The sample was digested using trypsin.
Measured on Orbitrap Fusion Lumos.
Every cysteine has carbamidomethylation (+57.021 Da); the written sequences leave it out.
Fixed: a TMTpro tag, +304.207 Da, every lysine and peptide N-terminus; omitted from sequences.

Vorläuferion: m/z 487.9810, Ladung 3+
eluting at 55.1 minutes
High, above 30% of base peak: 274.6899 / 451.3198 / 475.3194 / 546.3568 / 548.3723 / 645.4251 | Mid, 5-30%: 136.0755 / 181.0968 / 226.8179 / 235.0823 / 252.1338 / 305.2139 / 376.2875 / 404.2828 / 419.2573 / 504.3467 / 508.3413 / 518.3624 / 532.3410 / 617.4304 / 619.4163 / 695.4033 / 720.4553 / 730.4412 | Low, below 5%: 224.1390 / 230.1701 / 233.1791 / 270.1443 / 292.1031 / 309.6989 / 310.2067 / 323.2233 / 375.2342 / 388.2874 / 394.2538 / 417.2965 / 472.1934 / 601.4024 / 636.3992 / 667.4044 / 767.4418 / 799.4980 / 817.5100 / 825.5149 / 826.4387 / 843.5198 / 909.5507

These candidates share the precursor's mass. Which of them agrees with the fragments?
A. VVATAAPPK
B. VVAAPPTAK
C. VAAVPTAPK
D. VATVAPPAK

The peptide is VAAVPTAPK (C).

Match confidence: confident, 99%
Peak annotations:
PTA-H2O internal: 252.1338
PTA internal: 270.1443
y2++: 274.6899
tag ion: 305.2139
y3++: 310.2067
a1: 376.2875
b1: 404.2828
y1: 451.3198
b2: 475.3194
a3: 518.3624
b3: 546.3568
y2: 548.3723
y3-H2O: 601.4024
a4: 617.4304
b4: 645.4251
y4: 720.4553
y5-H2O: 799.4980
y5: 817.5100
b6-H2O: 825.5149
b6: 843.5198